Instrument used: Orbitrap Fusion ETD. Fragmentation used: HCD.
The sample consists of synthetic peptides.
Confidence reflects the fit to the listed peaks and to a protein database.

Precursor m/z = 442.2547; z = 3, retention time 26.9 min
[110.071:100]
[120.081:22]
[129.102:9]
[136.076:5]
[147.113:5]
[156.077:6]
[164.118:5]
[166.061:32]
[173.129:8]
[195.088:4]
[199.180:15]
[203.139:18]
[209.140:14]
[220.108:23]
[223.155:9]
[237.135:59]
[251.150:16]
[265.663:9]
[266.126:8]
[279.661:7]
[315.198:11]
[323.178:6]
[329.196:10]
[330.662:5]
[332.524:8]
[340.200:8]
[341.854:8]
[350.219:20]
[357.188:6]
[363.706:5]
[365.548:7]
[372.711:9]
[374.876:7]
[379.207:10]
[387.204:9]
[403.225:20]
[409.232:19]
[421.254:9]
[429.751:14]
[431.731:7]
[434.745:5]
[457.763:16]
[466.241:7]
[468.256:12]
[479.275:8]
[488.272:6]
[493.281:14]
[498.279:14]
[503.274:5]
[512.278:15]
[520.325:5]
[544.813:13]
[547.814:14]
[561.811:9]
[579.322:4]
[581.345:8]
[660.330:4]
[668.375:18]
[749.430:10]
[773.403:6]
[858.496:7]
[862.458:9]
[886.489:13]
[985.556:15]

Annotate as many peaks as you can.
203.14 → y(2)
340.20 → y(3)
468.26 → y(5)
581.35 → y(6)
668.38 → y(7)
403.23 → y(8)^2+
862.46 → y(9)
431.73 → y(9)^2+
488.27 → y(10)^2+
544.81 → y(11)^2+
409.23 → y(12)^3+
237.14 → b(2)
350.22 → b(3)
520.33 → b(5)
329.20 → b(6)^2+
372.71 → b(7)^2+
457.76 → b(9)^2+
985.56 → b(10)
493.28 → b(10)^2+
561.81 → b(11)^2+
363.71 → b(7)-18^2+
209.14 → a(2)
195.09 → internal-GH
223.16 → internal-HL-28
251.15 → internal-HL
266.13 → internal-GAH
379.21 → internal-LGAH
421.25 → internal-HLIG
110.07 → Imm-H

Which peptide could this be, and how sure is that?
VHLIGHSLGAHLA [99%]